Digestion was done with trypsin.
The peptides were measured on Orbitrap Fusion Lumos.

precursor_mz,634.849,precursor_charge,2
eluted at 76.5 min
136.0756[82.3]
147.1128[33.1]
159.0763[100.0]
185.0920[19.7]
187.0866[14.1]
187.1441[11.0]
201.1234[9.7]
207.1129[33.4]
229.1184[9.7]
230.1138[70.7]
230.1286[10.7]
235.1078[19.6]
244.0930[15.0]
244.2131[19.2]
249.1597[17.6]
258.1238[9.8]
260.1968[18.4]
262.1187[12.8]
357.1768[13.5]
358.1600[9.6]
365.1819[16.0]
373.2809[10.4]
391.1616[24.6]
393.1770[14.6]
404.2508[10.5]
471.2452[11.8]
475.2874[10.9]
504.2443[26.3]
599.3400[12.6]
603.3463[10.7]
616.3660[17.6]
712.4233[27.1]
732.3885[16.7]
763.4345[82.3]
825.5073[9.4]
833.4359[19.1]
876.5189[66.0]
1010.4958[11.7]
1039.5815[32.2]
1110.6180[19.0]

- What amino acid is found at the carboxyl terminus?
  Lysine (K).

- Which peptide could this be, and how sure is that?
  SAAYIFNEILK
Chance of being right: 99%
Alternative assignments: none in contention

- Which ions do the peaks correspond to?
  147.1128 y(1); 260.1968 y(2); 373.2809 y(3); 616.3660 y(5); 763.4345 y(6); 876.5189 y(7); 1039.5815 y(8); 1110.6180 y(9); 159.0763 b(2); 230.1138 b(3); 393.1770 b(4); 599.3400 y(5)-NH3; 365.1819 a(4); 207.1129 int. AY-CO; 235.1078 int. AY; 244.0930 int. NE; 262.1187 int. FN; 357.1768 int. NEI; 391.1616 int. FNE; 504.2443 int. IFNE; 136.0756 imm. Y
Probable co-eluting peptide: KILDELINETEQATGVK [z=3] - 404.2508 y(4); 475.2874 y(5); 603.3463 y(6); 712.4233 b(6); 732.3885 y(7); 825.5073 b(7); 833.4359 y(8)